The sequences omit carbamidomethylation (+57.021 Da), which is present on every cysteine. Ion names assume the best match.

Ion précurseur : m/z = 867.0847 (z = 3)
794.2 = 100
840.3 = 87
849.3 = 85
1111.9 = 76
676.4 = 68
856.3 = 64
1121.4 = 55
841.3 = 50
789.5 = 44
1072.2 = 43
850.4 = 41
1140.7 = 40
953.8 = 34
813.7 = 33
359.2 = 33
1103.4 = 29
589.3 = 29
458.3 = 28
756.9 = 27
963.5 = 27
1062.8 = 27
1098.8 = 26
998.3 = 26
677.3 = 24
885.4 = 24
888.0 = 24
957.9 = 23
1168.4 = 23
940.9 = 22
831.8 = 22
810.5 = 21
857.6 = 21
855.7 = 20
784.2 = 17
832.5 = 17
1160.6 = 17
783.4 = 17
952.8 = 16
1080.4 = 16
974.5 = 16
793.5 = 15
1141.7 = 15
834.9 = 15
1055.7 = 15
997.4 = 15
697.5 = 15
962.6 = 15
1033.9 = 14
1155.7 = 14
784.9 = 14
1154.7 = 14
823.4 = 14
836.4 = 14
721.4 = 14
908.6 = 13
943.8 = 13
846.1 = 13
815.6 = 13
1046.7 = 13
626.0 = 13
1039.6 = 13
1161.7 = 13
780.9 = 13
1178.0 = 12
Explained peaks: y3 (359.2) | y4 (458.3) | y5 (589.3) | y6 (676.4) | y7 (789.5) | y9 (1039.6) | y10 (1140.7) | y16(2+) (849.3) | b15(2+) (780.9) | b18(2+) (962.6) | b21(2+) (1121.4) | b8-H2O (885.4) | b16-H2O(2+) (815.6) | b22-H2O(2+) (1160.6) | y13(2+) or b14-H2O(2+) (721.4) | y6 13C (677.3) | y10 13C (1141.7)
Sequences that fit:
1. EM(ox)KEPGSQPGTTTVTSYLSMVPSR	very strong
Monoisotopic mass: 2598.2306 Da
Precursor mass error: +0.7 ppm
Explained intensity: 30%
Precursor neutral mass: 2598.232 Da

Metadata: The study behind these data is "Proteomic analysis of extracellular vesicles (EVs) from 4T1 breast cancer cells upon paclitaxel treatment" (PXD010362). The material is from Mus musculus. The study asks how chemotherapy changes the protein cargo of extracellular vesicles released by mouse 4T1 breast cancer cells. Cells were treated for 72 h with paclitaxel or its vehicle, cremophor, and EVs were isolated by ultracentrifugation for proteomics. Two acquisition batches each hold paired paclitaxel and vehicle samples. Conditions of this sample: strain: 4T1; material: extracellular vesicles; treatment: paclitaxel; time: 72 h; medium: EV-depleted medium with 5% FBS. The spectra were recorded on LTQ Orbitrap Elite. MS2 resolution: low (0.5 m/z tolerance).